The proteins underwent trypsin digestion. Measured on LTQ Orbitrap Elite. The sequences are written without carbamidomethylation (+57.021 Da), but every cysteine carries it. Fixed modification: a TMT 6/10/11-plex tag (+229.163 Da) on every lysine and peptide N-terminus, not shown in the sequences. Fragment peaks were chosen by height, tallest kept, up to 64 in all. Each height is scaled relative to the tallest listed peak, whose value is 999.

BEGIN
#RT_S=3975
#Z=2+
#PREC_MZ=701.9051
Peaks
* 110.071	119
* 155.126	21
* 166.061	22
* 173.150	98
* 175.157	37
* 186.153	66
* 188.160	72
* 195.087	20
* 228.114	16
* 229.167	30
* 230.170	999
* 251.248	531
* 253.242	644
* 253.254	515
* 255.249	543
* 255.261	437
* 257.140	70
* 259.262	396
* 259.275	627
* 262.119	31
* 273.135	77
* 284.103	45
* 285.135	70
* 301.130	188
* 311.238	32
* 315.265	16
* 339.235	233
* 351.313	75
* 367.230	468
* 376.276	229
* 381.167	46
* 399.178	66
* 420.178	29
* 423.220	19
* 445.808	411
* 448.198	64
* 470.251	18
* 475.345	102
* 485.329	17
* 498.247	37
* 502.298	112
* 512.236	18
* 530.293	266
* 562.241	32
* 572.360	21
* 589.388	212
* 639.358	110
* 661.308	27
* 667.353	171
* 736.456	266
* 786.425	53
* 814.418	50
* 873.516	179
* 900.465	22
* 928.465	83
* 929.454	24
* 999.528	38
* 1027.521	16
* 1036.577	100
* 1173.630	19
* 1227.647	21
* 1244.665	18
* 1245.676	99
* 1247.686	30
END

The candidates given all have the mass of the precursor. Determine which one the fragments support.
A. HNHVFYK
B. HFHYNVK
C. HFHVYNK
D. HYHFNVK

Final answer: D, HYHFNVK. The b and y ion matches total 4 for A, 8 for B, 4 for C and 11 for D.

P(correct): 99%
Peak annotations: 110.071: immonium H | 230.170: tag ion | 339.235: a1 | 367.230: b1 | 376.276: y1 | 399.178: internal HFN | 448.198: internal YHF | 475.345: y2 | 498.247: internal HFNV | 502.298: a2 | 530.293: b2 | 562.241: internal YHFN | 572.360: y3-NH3 | 589.388: y3 | 639.358: a3 | 667.353: b3 | 736.456: y4 | 786.425: a4 | 814.418: b4 | 873.516: y5 | 900.465: a5 | 928.465: b5 | 1036.577: y6